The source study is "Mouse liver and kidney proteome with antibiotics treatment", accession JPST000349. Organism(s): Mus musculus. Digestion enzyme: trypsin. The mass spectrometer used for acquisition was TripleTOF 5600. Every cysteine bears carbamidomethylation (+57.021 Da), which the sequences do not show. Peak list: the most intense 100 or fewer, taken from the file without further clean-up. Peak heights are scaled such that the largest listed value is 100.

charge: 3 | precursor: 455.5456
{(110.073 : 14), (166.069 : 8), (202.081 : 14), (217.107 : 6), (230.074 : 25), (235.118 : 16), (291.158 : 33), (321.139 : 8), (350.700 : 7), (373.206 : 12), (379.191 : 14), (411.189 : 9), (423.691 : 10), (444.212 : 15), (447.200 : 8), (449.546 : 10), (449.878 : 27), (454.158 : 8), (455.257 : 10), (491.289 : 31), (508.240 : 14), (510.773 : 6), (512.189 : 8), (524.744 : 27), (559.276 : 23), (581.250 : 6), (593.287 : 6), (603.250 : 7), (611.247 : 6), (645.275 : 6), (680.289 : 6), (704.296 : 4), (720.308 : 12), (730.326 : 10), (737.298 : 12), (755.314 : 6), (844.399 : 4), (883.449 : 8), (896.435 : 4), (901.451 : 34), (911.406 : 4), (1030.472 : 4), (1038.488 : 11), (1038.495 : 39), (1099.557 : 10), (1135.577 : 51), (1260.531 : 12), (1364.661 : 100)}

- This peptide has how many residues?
  Residue count: 13.

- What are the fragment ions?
  imm(H) 110.073 | a2 202.081 | b2 230.074 | y4-NH3 373.206 | y7(2+) 379.191 | parent-H2O(3+) 449.546 | parent-NH3(3+) 449.878 | y5 491.289 | y11-H2O(2+) 559.276 | b11(2+) 581.250 | int PHGSEH 645.275 | b7 737.298 | y8 844.399 | y9 901.451 | y10 1038.495

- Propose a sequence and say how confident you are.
  NDPHGSEHTVSGK
Reliability: 99%

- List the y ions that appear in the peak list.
  y5, y7, y8, y9 and y10.

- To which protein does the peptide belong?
  Carbonic anhydrase 12 (Ca12, Q8CI85), residues 127 to 139; the same sequence is also encoded elsewhere (other genes: 1).